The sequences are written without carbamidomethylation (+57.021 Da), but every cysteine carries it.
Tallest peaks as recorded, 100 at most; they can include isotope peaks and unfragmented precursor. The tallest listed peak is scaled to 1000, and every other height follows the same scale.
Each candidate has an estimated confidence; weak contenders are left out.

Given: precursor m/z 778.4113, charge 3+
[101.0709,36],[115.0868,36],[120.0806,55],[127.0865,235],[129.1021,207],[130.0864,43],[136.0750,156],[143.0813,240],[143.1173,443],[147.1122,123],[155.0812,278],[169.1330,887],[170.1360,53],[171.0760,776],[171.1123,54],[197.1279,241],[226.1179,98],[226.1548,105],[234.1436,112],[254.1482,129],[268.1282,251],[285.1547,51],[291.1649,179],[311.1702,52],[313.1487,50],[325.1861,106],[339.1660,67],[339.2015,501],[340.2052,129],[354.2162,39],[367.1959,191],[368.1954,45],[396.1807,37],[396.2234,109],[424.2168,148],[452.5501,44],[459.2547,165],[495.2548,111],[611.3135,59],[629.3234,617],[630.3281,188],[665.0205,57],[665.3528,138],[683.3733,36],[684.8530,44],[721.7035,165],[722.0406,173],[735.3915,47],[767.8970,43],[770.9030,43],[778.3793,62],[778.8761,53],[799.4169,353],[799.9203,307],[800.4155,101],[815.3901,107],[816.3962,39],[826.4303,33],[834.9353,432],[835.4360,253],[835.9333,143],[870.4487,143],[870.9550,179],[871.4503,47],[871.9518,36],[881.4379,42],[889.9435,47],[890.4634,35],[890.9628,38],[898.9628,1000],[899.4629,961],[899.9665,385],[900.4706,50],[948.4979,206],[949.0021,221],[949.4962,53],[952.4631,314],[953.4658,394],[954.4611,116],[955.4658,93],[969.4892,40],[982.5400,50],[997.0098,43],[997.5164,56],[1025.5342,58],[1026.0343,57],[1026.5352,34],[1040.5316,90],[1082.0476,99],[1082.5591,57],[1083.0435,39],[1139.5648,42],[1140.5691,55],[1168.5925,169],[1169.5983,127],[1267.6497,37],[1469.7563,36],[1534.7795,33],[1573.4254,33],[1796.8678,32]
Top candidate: GIP(ox)GPVGAAGATGARGLVGEP(ox)GPAGSK (85%)
PTMs: oxidation on P3 and oxidation on P21
Theoretical neutral mass: 2332.2135 Da
Ion assignments: 129.1021 is y1-18, 130.0864 is y1-17, 143.1173 is a2, 147.1122 is y1, 171.1123 is b2, 226.1179 is int(GPA), 234.1436 is y2, 254.1482 is int(GPV), 268.1282 is int(P(ox)GP), 291.1649 is y3, 311.1702 is int(GPVG), 313.1487 is int(PAGS), 325.1861 is int(PVGA), 339.1660 is int(P(ox)GPA), 367.1959 is int(P(ox)GPV), 368.1954 is int(P(ox)GPV) isotope, 396.2234 is int(PVGAA), 424.2168 is int(P(ox)GPVG), 459.2547 is y5, 495.2548 is int(P(ox)GPVGA), 611.3135 is y7-18, 629.3234 is y7, 630.3281 is y7 isotope, 665.3528 is b8, 684.8530 is y15^2, 721.7035 is y25^3, 722.0406 is y25^3 isotope, 735.3915 is y16^2, 770.9030 is y17^2, 799.4169 is y18^2, 799.9203 is y18^2 isotope, 800.4155 is y18^2 2nd isotope, 815.3901 is y9, 816.3962 is y9 isotope, 826.4303 is y19-17^2, 834.9353 is y19^2, 835.4360 is y19^2 isotope, 835.9333 is y19^2 2nd isotope, 870.4487 is y20^2, 870.9550 is y20^2 isotope, 871.4503 is y20^2 2nd isotope, 871.9518 is y20^2 3rd isotope, 898.9628 is y21^2, 899.4629 is y21^2 isotope, 899.9665 is y21^2 2nd isotope, 900.4706 is y21^2 3rd isotope, 948.4979 is y22^2, 949.0021 is y22^2 isotope, 949.4962 is y22^2 2nd isotope, 997.0098 is y23^2, 997.5164 is y23^2 isotope, 1025.5342 is y24^2, 1026.0343 is y24^2 isotope, 1026.5352 is y24^2 2nd isotope, 1082.0476 is y25^2, 1469.7563 is y16

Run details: The specimen is from Homo sapiens. The digest was prepared with trypsin. Acquisition was done on Q Exactive.